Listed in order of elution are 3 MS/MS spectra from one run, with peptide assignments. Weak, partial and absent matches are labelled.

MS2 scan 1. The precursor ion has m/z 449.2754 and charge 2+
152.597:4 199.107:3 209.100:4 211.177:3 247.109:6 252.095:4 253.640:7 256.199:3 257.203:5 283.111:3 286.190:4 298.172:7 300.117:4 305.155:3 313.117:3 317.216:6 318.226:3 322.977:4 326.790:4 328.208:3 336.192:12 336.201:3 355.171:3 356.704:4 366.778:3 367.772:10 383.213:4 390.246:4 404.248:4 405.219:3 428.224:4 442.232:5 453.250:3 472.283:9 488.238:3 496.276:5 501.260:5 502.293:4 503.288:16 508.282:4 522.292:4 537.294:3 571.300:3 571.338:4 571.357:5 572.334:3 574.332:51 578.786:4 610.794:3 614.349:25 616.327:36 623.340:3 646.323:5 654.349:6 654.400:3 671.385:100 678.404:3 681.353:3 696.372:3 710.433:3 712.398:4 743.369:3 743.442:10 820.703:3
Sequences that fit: no confident match

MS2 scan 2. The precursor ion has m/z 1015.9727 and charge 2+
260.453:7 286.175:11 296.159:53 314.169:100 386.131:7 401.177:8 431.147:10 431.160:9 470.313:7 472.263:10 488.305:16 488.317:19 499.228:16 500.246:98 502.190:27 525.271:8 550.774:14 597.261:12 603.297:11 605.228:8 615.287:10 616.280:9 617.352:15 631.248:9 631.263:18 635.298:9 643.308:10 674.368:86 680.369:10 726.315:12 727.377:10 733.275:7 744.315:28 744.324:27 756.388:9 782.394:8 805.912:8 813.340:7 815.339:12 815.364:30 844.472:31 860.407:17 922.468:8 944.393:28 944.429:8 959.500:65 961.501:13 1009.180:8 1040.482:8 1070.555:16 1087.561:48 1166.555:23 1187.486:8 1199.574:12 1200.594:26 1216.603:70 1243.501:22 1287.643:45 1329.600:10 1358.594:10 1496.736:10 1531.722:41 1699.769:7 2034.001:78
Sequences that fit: unidentified

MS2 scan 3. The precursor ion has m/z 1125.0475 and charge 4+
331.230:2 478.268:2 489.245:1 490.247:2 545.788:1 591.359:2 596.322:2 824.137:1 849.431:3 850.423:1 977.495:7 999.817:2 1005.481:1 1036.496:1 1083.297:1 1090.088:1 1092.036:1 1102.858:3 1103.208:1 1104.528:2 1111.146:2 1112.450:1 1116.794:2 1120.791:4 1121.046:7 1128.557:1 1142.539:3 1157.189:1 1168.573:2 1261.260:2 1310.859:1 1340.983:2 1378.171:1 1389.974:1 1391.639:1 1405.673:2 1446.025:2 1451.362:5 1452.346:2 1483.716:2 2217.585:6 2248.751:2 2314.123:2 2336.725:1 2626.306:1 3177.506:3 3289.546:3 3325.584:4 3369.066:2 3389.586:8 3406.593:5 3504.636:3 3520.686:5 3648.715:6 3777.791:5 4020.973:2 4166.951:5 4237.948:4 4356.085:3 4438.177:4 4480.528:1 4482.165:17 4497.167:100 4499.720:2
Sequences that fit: {"QGVDADINGLRQVLDNLTMEKSDLEMQYETLQEELM[Oxidation]ALK": "probable, 90%"}
Interpreted peaks: 331.230 y3, 478.268 y4, 489.245 y8++, 545.788 y9++, 591.359 y5, 596.322 y10++, 849.431 y7, 977.495 y8, 1005.481 b27+++, 1092.036 b20++, 1102.858 b29+++, 1120.791 p-NH3++++, 1121.046 p-NH3++++ isotope, 1378.171 b25++, 1483.716 y12, 2626.306 b24, 3177.506 b28, 3289.546 b29-NH3, 3389.586 b30-H2O, 3520.686 b31, 3648.715 b32, 3777.791 b33, 4166.951 b36, 4237.948 b37, 4497.167 p

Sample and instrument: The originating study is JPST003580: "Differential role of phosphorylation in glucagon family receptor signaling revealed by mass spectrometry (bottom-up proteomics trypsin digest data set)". organism=Homo sapiens. Proteins were proteolysed with trypsin.